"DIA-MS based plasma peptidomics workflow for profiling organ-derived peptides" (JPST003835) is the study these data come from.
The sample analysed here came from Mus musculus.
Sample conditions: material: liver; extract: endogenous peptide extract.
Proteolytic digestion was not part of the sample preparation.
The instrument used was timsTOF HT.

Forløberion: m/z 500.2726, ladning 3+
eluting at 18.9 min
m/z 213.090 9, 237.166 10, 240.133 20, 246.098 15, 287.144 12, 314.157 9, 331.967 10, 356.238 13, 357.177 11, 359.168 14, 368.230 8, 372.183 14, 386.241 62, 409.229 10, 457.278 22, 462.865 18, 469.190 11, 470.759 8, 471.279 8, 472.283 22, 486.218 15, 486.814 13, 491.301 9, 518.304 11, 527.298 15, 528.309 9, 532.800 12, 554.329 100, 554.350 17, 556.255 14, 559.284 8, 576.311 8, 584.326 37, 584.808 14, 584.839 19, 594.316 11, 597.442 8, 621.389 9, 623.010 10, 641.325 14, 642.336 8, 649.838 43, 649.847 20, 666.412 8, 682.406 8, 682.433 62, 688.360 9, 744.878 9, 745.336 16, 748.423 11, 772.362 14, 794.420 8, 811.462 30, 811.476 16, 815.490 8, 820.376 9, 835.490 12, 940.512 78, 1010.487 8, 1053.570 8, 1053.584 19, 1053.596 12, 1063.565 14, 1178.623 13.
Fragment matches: y4 386.241, y5 +A 457.278, y6 +P 554.329, y7 +K 682.433, y8 +E 811.462, y9 +E 940.512, y9^2+ 470.759, y10 +L 1053.596, y10^2+ 527.298, y11^2+ +N 584.326, y12^2+ +M 649.847, b5 559.284, b12^2+ 641.325, y4-18 368.230, y10-18^2+ 518.304, b3-18 314.157, int APA 240.133, int NLE 357.177, int NLEE 486.218
Best match: SLMNLEEKPAPAAK
Probability correct: 99%
Not ruled out: -
Mods: none | Matched intensity: 49% | From protein: Apolipoprotein A-II (Apoa2, P09813) | Measured neutral mass: 1497.796 Da | Residues the ladder does not order: S1-L2, P11-A12, A13-K14